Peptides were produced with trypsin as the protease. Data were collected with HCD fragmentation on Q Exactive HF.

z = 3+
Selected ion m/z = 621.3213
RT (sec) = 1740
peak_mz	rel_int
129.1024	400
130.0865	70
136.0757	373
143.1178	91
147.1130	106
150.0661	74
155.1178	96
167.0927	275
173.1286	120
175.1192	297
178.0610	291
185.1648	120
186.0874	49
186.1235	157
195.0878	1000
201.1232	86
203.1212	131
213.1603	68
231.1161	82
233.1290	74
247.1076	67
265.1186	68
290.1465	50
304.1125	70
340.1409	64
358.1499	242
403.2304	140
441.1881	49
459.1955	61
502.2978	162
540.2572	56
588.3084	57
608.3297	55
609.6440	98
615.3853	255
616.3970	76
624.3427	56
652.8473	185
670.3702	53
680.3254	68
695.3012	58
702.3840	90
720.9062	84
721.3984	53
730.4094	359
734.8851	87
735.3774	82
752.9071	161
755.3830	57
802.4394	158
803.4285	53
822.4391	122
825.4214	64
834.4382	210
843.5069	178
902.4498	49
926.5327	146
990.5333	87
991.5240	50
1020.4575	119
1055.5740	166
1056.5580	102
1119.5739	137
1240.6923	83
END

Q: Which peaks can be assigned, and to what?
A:
* 175.1192 = y1 +R
* 290.1465 = y2 +D
* 403.2304 = y3 +L
* 502.2978 = y4 +V
* 615.3853 = y5 +L
* 730.4094 = y6 +D
* 990.5333 = y8 +M(+15.99)I
* 1119.5739 = y9 +E
* 624.3427 = y10^2 +K
* 652.8473 = y11^2 +G
* 702.3840 = y12^2 +V
* 752.9071 = y13^2 +T
* 834.4382 = y14^2 +Y
* 195.0878 = b2 +GH
* 358.1499 = b3 +Y
* 459.1955 = b4 +T
* 926.5327 = y8-CH4SO
* 1055.5740 = y9-CH4SO
* 1240.6923 = y11-CH4SO
* 720.9062 = y13-CH4SO^2
* 802.4394 = y14-CH4SO^2
* 340.1409 = b3-H2O
* 441.1881 = b4-H2O
* 540.2572 = b5-H2O
* 167.0927 = a2
* 173.1286 = int. TV-CO
* 185.1648 = int. LV-CO
* 186.1235 = int. GK
* 201.1232 = int. TV
* 213.1603 = int. LV
* 247.1076 = int. YT-H2O
* 265.1186 = int. YT
* 136.0757 = immonium Y

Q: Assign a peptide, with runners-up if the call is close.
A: GHYTVGKEM(+15.99)IDLVLDR, secure

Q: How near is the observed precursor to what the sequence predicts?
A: Calculation gives m/z 621.3207, hence an error of +0.9 ppm.

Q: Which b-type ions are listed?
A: b2, b3 and b4.

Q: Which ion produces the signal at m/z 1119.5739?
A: m/z 1119.5739 is y9: the last 9 residues (EMIDLVLDR), charge 1+.